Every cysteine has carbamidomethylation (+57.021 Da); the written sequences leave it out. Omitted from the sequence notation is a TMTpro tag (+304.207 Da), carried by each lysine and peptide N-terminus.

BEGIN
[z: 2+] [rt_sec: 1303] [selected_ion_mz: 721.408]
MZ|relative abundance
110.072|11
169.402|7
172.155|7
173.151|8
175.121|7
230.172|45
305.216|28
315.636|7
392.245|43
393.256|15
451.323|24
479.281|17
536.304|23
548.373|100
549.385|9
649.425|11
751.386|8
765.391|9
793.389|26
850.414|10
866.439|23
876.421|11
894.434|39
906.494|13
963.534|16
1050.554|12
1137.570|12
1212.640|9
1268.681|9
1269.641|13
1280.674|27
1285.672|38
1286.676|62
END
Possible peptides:
1) SSGPCTPK	confident
Calculated monoisotopic mass: 1440.7892 Da; Matched intensity: 57%; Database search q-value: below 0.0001; Taxon: Mus musculus; Precursor neutral mass: 1440.801 Da
Fragment annotation: intact tag (305.216) | b1 (392.245) | y1 (451.323) | b2 (479.281) | b3 (536.304) | y2 (548.373) | y3 (649.425) | a5 (765.391) | b5 (793.389) | a6 (866.439) | b6-H2O (876.421) | b6 (894.434) | y5 (906.494) | y6 (963.534) | y7 (1050.554)

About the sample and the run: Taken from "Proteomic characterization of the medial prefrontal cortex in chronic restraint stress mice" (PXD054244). Sample origin: Mus musculus. Experimental condition: material: medial prefrontal cortex. The enzyme used for digestion was trypsin. Which instrument? Orbitrap Fusion Lumos.